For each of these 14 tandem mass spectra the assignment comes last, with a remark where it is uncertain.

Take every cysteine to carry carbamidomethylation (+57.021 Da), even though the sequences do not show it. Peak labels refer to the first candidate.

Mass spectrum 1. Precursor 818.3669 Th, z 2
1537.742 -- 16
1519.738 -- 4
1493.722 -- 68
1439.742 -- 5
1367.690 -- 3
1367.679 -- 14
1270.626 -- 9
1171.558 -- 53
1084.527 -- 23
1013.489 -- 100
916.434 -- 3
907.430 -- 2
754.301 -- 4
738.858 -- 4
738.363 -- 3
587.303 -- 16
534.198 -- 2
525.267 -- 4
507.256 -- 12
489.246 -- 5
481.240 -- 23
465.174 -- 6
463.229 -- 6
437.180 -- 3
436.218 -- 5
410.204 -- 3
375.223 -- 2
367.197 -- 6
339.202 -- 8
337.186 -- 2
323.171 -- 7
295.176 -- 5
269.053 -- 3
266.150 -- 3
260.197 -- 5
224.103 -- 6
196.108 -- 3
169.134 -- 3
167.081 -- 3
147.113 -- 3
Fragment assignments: 147.113 = y1 +K; 260.197 = y2 +I; 375.223 = y3 +D; 587.303 = y5 +PD; 916.434 = y8 +SNQ; 1013.489 = y9 +P; 1084.527 = y10 +A; 1171.558 = y11 +S; 1270.626 = y12 +V; 1367.679 = y13 +P; 269.053 = b2 +TS(ph); 465.174 = b4 +PV; 367.197 = b4-98; 534.198 = b5-18; 525.267 = b6-98; 437.180 = a4
Call: TS(ph)PVSAPSNQPDDIK
Est. probability: 75%
Close rivals: T(ph)SPVSAPSNQPDDIK - 20%
The doubt is over which residue is modified.

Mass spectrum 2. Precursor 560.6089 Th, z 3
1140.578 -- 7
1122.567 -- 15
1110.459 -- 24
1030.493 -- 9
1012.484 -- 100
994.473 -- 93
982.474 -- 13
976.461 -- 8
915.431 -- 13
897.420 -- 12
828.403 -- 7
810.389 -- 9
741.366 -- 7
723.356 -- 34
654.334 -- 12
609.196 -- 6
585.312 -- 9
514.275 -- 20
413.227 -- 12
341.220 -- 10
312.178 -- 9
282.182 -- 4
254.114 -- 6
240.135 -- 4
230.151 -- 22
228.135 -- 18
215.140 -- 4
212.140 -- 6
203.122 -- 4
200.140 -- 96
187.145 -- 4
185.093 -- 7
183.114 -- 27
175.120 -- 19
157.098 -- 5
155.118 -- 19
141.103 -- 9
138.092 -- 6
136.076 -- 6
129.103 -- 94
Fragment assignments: 175.120 = y1 +R; 312.178 = y2 +H; 413.227 = y3 +T; 514.275 = y4 +T; 585.312 = y5 +A; 1110.459 = y10; 228.135 = b2 +NL; 341.220 = b3 +L; 654.334 = y6-98; 741.366 = y7-98; 828.403 = y8-98; 915.431 = y9-98; 1012.484 = y10-98; 1140.578 = y11-98; 200.140 = a2; 157.098 = int. PS-28; 185.093 = int. PS; 187.145 = int. LT-28; 212.140 = int. TK-18; 215.140 = int. LT; 230.151 = int. TK
Call: NLLTKPSSSS(ph)ATTHR
Est. probability: 85%
Close rivals: NLLTKPSSS(ph)SATTHR - 10%
The doubt is over which residue is modified.

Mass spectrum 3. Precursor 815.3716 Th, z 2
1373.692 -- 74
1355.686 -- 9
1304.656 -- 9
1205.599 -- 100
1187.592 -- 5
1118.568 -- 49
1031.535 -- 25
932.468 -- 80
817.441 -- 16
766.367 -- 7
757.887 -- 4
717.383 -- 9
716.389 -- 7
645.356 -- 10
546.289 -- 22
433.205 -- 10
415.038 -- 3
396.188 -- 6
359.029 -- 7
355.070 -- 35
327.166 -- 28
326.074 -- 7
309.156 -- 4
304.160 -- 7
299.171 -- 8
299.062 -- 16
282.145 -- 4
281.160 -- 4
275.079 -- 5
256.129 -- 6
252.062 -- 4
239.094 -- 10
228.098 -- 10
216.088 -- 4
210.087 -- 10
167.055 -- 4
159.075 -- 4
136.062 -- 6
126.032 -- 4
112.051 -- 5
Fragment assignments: 304.160 = y2 +ER; 433.205 = y3 +E; 546.289 = y4 +L; 645.356 = y5 +V; 716.389 = y6 +A; 817.441 = y7 +T; 932.468 = y8 +D; 1031.535 = y9 +V; 1118.568 = y10 +S; 1205.599 = y11 +S; 1304.656 = y12 +V; 159.075 = b2 +AS; 326.074 = b3 +S(ph); 1187.592 = y11-18; 1373.692 = y13-98; 228.098 = b3-98; 327.166 = b4-98
Call: ASS(ph)VSSVDTAVLEER
Est. probability: 95%

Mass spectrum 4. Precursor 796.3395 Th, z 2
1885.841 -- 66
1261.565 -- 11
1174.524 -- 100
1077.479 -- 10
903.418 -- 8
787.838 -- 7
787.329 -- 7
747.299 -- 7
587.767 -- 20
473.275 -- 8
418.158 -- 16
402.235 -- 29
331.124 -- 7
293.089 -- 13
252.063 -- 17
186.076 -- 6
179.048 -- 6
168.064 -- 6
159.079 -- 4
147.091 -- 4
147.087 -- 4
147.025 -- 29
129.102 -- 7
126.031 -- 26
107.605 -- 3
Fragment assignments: 402.235 = y4; 473.275 = y5 +A; 903.418 = y9; 1077.479 = y11 +SS; 1174.524 = y12 +P; 587.767 = y12^2; 1261.565 = y13 +S; 331.124 = b3 +DTN; 418.158 = b4 +S; 129.102 = y1-18; 787.329 = prec-18^2; 787.838 = prec-17^2; 159.079 = int. AS
Call: DTNSPSSGEEDAPASK
Est. probability: 90%

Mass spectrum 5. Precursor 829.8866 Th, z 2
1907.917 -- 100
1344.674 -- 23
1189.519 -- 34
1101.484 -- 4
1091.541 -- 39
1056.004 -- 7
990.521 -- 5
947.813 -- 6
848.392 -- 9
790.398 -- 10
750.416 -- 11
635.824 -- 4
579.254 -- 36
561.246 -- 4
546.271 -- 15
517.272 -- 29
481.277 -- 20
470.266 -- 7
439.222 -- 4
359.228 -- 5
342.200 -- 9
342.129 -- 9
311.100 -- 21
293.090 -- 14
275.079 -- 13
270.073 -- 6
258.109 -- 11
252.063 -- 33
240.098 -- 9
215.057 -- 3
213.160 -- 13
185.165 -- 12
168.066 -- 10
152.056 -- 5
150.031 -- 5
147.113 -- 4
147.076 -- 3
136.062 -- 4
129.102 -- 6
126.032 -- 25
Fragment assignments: 147.113 = y1 +K; 579.254 = y5; 848.392 = y8 +PTA; 1189.519 = y11 +PED; 213.160 = b2 +LV; 342.200 = b3 +E; 470.266 = b4 +Q; 129.102 = y1-18; 481.277 = y5-98; 561.246 = y5-18; 750.416 = y8-98; 1091.541 = y11-98; 546.271 = y11-98^2; 185.165 = a2; 342.129 = int. PED
Call: LVEQPEDPTAPPS(ph)AK
Est. probability: 90%

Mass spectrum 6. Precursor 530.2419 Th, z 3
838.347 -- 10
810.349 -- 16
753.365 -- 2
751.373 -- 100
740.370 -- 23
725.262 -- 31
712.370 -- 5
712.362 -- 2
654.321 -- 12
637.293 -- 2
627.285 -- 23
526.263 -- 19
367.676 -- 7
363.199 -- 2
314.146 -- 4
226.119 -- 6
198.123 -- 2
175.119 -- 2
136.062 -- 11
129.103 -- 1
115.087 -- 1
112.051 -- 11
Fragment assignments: 175.119 = y1 +R; 363.199 = y3 +ST; 526.263 = y4 +Y; 654.321 = y5 +Q; 751.373 = y6 +P; 725.262 = b6; 838.347 = b7 +I; 637.293 = y5-17; 367.676 = y6-17^2; 627.285 = b6-98; 314.146 = b6-98^2; 740.370 = b7-98; 810.349 = a7; 198.123 = int. PQ-28; 226.119 = int. PQ
Call: TGS(ph)RQDIPQYSTR
Est. probability: 65%
Close rivals: T(ph)GSRQDIPQYSTR - 35%
The doubt is over which residue is modified.

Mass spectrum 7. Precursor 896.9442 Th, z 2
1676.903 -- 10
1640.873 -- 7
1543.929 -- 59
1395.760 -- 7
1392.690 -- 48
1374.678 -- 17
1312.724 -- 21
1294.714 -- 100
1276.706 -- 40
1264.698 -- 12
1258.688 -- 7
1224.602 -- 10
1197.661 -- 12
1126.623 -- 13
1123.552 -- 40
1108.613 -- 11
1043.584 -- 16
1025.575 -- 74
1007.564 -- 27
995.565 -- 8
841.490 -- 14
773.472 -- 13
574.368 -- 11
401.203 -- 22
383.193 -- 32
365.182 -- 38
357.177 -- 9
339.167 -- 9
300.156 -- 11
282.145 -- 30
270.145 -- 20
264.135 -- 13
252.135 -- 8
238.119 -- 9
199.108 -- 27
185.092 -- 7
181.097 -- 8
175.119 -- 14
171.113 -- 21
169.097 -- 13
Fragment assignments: 175.119 = y1 +R; 574.368 = y5; 1123.552 = y10; 1224.602 = y11 +T; 1392.690 = y13 +PA; 199.108 = b2 +TP; 300.156 = b3 +T; 401.203 = b4 +T; 841.490 = y8-98; 1025.575 = y10-98; 1126.623 = y11-98; 1197.661 = y12-98; 1294.714 = y13-98; 1374.678 = y13-18; 1395.760 = y14-98; 181.097 = b2-18; 282.145 = b3-18; 383.193 = b4-18; 171.113 = a2; 169.097 = int. PA; 185.092 = int. PS; 252.135 = int. TPA-18; 270.145 = int. TPA; 357.177 = int. ATPS
Call: TPTTPATPSS(ph)PTGTLKR
Est. probability: 60%
Close rivals: TPTTPATPSSPT(ph)GTLKR - 30%
The doubt is over which residue is modified.

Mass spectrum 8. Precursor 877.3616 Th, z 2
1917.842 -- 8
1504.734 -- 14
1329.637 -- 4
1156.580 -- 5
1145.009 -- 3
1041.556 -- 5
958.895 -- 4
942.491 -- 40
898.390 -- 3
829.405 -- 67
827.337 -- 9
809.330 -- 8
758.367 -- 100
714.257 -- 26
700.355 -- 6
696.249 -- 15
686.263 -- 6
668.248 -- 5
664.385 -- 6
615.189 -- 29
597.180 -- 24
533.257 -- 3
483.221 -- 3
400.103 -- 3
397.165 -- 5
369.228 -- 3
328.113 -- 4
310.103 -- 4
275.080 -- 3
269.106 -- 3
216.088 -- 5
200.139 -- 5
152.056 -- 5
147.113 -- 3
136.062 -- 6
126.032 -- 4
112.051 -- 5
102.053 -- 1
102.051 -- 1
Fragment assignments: 147.113 = y1 +K; 533.257 = y4 +QEE; 758.367 = y6 +PQ; 829.405 = y7 +A; 942.491 = y8 +L; 1041.556 = y9 +V; 1156.580 = y10 +D; 328.113 = b3-98; 615.189 = b6-98; 714.257 = b7-98; 827.337 = b8-98; 483.221 = int. PQQE
Call: (ac)-S(ph)SEGDDVLAPQQEEK
Est. probability: 50%
Close rivals: (ac)-SS(ph)EGDDVLAPQQEEK - 50%
The doubt is over which residue is modified.

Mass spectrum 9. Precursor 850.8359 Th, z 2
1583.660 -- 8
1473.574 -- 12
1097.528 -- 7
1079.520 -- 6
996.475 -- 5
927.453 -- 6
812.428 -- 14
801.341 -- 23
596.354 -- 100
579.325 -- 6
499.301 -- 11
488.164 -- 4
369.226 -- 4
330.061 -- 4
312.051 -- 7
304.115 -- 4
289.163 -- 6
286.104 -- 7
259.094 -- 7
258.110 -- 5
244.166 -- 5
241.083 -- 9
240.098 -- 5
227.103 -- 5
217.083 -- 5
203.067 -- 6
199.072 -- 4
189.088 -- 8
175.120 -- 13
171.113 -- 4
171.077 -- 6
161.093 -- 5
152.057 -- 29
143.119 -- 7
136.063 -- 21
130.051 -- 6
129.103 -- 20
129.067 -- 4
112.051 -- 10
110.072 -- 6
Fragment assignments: 175.120 = y1 +R; 289.163 = y2 +N; 499.301 = y4 +PL; 596.354 = y5 +P; 812.428 = y7 +SE; 927.453 = y8 +D; 189.088 = b2 +TS; 304.115 = b3 +D; 579.325 = y5-17; 996.475 = y9-98; 1097.528 = y10-98; 171.077 = b2-18; 286.104 = b3-18; 488.164 = b5-18; 161.093 = a2; 199.072 = int. DT-18; 203.067 = int. SD; 217.083 = int. DT; 227.103 = int. EP
Call: TSDSDTS(ph)DSEPPLNR
Est. probability: 90%
Close rivals: TSDSDT(ph)SDSEPPLNR - 5%
The doubt is over which residue is modified.

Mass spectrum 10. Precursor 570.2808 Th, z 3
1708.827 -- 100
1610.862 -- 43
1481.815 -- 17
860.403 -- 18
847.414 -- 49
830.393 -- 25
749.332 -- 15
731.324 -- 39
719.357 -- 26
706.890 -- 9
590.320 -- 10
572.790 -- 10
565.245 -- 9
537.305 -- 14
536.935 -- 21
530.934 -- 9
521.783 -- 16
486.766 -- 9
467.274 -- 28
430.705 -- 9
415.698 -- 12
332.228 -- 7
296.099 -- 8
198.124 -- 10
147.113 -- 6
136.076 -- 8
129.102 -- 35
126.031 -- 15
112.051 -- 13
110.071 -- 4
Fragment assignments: 147.113 = y1 +K; 332.228 = y3 +GK; 590.320 = y5 +EE; 719.357 = y6 +E; 847.414 = y7 +Q; 572.790 = y10^2 +PSI; 565.245 = b4; 749.332 = b6 +PS; 129.102 = y1-18; 830.393 = y7-17; 415.698 = y7-17^2; 467.274 = b4-98; 731.324 = b6-18; 1708.827 = prec
Call: RQS(ph)LPSIQEEEGKK
Est. probability: 99%

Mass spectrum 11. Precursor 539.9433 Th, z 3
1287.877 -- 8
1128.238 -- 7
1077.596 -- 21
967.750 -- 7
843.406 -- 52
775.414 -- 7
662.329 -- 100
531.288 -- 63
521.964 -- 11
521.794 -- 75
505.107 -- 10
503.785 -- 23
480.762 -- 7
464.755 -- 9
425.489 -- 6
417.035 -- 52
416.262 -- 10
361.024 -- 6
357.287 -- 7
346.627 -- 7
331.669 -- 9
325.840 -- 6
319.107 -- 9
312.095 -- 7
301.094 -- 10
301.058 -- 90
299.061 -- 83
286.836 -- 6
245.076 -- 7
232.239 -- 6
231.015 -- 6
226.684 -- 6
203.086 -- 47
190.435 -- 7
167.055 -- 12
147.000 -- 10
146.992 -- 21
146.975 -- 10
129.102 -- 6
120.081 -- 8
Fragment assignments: 416.262 = y3 +LQR; 531.288 = y4 +D; 662.329 = y5 +M; 331.669 = y5^2; 775.414 = y6 +I; 843.406 = b7
Call: IKDLEDEIMDLQR
Est. probability: 90%

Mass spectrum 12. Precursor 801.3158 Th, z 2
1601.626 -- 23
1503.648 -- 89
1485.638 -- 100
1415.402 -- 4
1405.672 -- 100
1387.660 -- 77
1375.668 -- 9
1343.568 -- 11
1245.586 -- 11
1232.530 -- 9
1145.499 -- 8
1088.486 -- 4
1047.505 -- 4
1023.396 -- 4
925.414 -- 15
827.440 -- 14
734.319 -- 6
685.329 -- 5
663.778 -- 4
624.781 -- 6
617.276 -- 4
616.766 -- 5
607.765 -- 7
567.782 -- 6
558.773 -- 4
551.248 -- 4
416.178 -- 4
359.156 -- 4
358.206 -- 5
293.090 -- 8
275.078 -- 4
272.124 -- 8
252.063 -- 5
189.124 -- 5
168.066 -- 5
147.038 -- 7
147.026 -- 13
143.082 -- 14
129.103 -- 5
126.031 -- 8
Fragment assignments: 1023.396 = y8; 143.082 = b2 +AA; 272.124 = b3 +E; 359.156 = b4 +S; 416.178 = b5 +G; 129.103 = y1-18; 925.414 = y8-98; 1088.486 = y9-98; 1145.499 = y10-98; 1232.530 = y11-98; 616.766 = y11-98^2; 1601.626 = prec
Call: AAESGYGSES(ph)S(ph)LRK
Est. probability: 30%
Close rivals: AAESGYGS(ph)ESS(ph)LRK - 30%; AAESGYGS(ph)ES(ph)SLRK - 25%
The doubt is over which residue is modified.

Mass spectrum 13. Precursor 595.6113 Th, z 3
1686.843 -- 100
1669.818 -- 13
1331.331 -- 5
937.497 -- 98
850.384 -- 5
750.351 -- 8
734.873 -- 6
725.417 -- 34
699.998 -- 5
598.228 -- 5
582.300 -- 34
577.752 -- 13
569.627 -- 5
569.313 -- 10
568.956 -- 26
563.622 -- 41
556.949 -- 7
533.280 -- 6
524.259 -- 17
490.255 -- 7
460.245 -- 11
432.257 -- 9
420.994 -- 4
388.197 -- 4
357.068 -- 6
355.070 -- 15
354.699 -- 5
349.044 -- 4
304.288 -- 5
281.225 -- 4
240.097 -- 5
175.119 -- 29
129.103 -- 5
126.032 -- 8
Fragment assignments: 175.119 = y1 +R; 432.257 = y4 +GSI; 569.313 = y5 +H; 725.417 = y6 +R; 937.497 = y8 +PD; 582.300 = y10^2 +PE; 354.699 = y6-17^2; 460.245 = y8-18^2; 524.259 = b5-98; 750.351 = b7-98
Call: NSPRS(ph)PEPDRHGSIR
Est. probability: 75%
Close rivals: NS(ph)PRSPEPDRHGSIR - 15%
The doubt is over which residue is modified.

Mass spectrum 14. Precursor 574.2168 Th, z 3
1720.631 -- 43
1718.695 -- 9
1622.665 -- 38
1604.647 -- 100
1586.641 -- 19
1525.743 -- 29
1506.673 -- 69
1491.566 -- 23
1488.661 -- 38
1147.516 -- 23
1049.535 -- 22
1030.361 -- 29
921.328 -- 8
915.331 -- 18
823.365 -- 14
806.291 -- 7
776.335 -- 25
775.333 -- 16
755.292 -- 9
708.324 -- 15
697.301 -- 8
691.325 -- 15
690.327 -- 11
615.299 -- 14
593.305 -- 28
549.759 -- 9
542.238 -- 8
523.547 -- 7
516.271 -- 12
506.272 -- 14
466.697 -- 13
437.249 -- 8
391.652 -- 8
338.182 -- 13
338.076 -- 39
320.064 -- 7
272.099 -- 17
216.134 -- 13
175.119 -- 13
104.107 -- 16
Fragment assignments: 175.119 = y1 +R; 338.182 = y2 +Y; 437.249 = y3 +V; 921.328 = y7; 915.331 = b8; 1030.361 = b9 +D; 506.272 = y4-98; 593.305 = y5-98; 708.324 = y6-98; 823.365 = y7-98; 755.292 = y13-98^2; 615.299 = b6-98; 391.652 = b7-18^2; 466.697 = b9-98^2; 1720.631 = prec
Call: IGHHS(ph)TSDDSS(ph)VYR
Est. probability: 70%
Close rivals: IGHHST(ph)SDDSS(ph)VYR - 10%; IGHHSTS(ph)DDSS(ph)VYR - 10%; IGHHS(ph)TSDDS(ph)SVYR - 5%
The doubt is over which residue is modified.

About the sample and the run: Derived from Exaiptasia diaphana. Digest: trypsin. Note that fragments of known charge are reported as if singly charged.